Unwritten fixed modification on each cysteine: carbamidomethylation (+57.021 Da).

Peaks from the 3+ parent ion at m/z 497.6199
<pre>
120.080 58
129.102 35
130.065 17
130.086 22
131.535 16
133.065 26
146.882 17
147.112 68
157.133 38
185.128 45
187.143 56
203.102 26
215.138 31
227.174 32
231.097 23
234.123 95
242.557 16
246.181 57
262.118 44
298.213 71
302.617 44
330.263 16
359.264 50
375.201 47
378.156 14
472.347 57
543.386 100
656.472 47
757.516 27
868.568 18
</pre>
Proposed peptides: {"NFLTEETLALLVK": 0.99}
Modifications: none
Calculated monoisotopic mass: 1489.8392 Da
Error: -0.9 ppm
Matched intensity: 85%
Bond coverage: 9 of 12
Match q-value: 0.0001
From protein: Glucose-6-phosphate isomerase (ASPBRDRAFT_43188, A0A1L9UJF7)
Species: Aspergillus brasiliensis
Observed mass: 1489.838 Da
Residues the ladder does not order: N1-F2, T4-E6
Marked peaks: 147.112 (y1) | 246.181 (y2) | 359.264 (y3) | 472.347 (y4) | 543.386 (y5) | 656.472 (y6) | 757.516 (y7) | 262.118 (b2) | 375.201 (b3) | 129.102 (y1-H2O) | 130.086 (y1-NH3) | 234.123 (a2) | 157.133 (int LA-CO) | 185.128 (int LA) | 187.143 (int LT-CO) | 203.102 (int TE-CO) | 215.138 (int LT) | 227.174 (int LL) | 231.097 (int TE) | 298.213 (int LAL) | 120.080 (Imm-F)

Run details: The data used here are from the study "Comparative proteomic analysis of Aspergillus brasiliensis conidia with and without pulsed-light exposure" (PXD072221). This one is from Aspergillus brasiliensis CBS 101740. Sample conditions: strain: CBS 101740; material: conidia; treatment: pulsed light; dose: 1.24 J/cm2. Digestion was done with trypsin. The peptides were measured on Q Exactive HF.